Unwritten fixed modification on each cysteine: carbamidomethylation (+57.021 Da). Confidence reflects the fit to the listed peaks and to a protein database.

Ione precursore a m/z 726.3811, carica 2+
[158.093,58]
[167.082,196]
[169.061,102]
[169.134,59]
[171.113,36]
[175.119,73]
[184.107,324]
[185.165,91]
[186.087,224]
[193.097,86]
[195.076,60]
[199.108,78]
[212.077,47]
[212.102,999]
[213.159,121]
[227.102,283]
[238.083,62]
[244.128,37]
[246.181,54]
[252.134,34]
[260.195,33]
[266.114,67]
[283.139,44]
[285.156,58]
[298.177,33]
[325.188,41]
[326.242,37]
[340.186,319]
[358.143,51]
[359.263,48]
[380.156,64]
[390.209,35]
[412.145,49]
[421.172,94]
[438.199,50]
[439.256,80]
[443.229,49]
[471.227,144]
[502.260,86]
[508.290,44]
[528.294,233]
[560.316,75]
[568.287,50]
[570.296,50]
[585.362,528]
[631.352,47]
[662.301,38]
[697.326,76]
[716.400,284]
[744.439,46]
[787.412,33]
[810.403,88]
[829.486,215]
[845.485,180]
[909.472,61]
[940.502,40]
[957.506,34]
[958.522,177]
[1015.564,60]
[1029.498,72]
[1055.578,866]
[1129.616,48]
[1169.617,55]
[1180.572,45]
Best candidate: ANPNPEIMPELVK
Conf.: firm, 99%
Formula: C64H106N16O20S
Theoretical neutral mass: 1450.7490 Da
Error: -0.9 ppm
Matched intensity: 48%
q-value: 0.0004
Source protein: Fused malic enzyme oxidoreductase phosphotransacetylase (maeB1, Q1LIV8)
Taxon: Cupriavidus metallidurans
Measured neutral mass: 1450.748 Da
Termini: one end was not made by the enzyme
Residues the ladder does not order: A1-N2, P9-E10, V12-K13
Marked peaks:
m/z 1055.578: y9
m/z 585.362: y5
m/z 340.186: PEI internal
m/z 716.400: y6
m/z 528.294: y9^2
m/z 186.087: b2
m/z 829.486: y7
m/z 958.522: y8
m/z 471.227: PEIM internal
m/z 169.061: b2-17
m/z 439.256: PELV internal
m/z 697.326: PEIMPE internal
m/z 266.114: b3-17
m/z 380.156: b4-17
m/z 158.093: a2
m/z 1169.617: y10
m/z 246.181: y2
m/z 358.143: MPE internal
m/z 438.199: PNPE internal
m/z 359.263: y3
m/z 283.139: b3
m/z 940.502: y8-18

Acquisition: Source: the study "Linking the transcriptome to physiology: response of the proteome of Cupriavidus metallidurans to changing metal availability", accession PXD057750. Source species: Cupriavidus metallidurans CH34. Conditions of this sample: medium: Tris-buffered mineral salt medium with sodium gluconate. Digested with trypsin. Note that the data were acquired on Orbitrap Exploris 480 with HCD fragmentation.